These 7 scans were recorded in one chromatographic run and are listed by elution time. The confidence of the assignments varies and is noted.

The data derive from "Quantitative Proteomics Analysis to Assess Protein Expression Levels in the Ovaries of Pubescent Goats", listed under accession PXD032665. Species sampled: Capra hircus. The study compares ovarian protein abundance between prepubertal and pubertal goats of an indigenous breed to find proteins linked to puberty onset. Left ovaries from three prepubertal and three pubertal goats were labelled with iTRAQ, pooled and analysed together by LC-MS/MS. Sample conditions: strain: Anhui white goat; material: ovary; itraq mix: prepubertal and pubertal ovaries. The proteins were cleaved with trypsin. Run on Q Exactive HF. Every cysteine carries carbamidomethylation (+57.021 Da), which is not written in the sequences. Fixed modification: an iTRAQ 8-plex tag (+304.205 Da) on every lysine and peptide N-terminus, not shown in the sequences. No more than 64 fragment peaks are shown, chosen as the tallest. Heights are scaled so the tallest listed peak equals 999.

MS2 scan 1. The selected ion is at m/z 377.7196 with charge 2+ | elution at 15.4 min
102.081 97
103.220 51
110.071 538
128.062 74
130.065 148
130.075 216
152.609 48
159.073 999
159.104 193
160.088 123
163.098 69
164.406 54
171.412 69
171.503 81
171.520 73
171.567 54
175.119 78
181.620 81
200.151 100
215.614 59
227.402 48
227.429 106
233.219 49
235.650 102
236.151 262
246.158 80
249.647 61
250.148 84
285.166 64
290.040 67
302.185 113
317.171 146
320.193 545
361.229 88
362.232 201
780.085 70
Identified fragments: no ion series assigned
Leading candidate: unknown
Neutral mass: 753.425 Da

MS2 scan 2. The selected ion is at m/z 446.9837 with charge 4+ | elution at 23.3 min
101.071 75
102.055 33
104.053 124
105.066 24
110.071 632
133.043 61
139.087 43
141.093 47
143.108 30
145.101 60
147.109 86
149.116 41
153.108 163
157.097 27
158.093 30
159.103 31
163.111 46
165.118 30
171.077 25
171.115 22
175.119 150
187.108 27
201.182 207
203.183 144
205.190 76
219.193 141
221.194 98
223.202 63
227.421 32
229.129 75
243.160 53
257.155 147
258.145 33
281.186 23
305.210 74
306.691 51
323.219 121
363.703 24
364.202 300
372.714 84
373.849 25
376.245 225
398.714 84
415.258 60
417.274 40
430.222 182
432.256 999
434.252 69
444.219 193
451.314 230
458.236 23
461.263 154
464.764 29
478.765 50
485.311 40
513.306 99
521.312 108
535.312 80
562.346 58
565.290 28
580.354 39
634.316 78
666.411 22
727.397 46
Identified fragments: y1 at 451.314, y3 at 666.411, b1 at 376.245, b2 at 513.306, b2++ at 257.155, b3++ at 306.691, b4 at 727.397, b4++ at 364.202, b5++ at 444.219, y2-NH3 at 562.346, a2 at 485.311, immonium Q at 101.071, immonium M at 104.053, immonium H at 110.071, immonium C(cam) at 133.043, intact tag at 305.210
Leading candidate: AHVDCMTSQK (85%)
Elemental formula: C60[13C]14H125N21[15N]2O23S2
Mass error: -6.4 ppm
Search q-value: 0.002
Neutral mass: 1783.906 Da
Stretches of unproven order: M6-T7, S8-Q9

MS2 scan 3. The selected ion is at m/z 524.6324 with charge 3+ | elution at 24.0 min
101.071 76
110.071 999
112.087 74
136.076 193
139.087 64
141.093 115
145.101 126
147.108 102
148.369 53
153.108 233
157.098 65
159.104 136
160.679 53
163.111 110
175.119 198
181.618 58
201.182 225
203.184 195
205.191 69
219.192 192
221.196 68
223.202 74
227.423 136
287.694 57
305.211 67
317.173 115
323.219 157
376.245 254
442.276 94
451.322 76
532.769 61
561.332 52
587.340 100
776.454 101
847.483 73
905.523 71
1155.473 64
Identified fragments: no ion series assigned
Leading candidate: no reliable match
Neutral mass: 1570.875 Da

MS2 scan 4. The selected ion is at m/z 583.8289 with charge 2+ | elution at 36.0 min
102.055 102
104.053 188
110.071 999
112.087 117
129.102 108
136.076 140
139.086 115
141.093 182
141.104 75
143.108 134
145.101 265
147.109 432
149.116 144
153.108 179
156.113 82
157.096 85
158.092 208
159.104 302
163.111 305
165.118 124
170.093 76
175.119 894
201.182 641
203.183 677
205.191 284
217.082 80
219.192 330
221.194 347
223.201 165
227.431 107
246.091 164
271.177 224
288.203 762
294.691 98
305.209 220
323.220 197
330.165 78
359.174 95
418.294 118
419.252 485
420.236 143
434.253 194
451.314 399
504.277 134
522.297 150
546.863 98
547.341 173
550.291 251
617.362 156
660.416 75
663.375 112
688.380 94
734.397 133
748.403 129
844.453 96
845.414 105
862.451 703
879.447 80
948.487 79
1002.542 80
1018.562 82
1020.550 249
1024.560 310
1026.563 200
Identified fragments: y1 at 175.119, y2 at 288.203, y4 at 504.277, y5 at 617.362, y6 at 748.403, b1 at 419.252, b2 at 550.291, b3 at 663.375, b5 at 879.447, y1-NH3 at 158.092, y2-NH3 at 271.177, a2 at 522.297, int ISE at 330.165, immonium E at 102.055, immonium M at 104.053, immonium R-NH3 at 112.087
Leading candidate: NMISELR (70%)
Neutral mass: 1165.643 Da

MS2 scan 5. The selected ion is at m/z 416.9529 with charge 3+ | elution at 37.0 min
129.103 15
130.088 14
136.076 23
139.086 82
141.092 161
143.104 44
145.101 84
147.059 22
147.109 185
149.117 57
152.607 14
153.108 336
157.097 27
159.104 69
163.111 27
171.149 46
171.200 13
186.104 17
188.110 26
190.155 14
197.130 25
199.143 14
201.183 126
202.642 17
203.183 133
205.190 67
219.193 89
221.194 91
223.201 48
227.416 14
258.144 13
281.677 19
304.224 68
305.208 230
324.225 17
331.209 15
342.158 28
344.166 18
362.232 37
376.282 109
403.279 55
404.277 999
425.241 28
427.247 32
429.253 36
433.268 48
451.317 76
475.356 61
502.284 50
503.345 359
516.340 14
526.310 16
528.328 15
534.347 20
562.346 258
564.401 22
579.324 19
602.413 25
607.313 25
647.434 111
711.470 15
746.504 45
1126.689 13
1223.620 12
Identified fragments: no ion series assigned
Leading candidate: unassigned
Neutral mass: 1247.837 Da

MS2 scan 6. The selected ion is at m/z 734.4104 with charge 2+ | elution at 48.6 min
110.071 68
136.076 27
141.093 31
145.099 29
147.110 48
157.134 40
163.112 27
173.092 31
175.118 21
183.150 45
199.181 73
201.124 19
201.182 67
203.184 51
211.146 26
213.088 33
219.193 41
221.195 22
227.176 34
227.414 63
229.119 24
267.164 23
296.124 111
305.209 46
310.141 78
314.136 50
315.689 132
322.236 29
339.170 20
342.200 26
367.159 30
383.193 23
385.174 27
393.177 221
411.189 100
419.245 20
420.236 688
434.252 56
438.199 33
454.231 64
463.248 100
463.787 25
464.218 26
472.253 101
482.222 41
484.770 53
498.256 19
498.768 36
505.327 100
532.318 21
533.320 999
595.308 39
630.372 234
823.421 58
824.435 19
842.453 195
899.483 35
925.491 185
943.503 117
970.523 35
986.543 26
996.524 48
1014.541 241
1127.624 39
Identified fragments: no ion series assigned
Leading candidate: no peptide assigned
Neutral mass: 1466.806 Da

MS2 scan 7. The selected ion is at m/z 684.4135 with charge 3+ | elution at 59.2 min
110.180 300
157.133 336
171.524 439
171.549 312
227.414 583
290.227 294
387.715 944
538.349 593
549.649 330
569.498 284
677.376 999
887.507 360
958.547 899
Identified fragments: y2 at 538.349, b4 at 677.376, b6 at 887.507, b7 at 958.547
Leading candidate: SGLDPLAILSEISK (80%)
Neutral mass: 2050.219 Da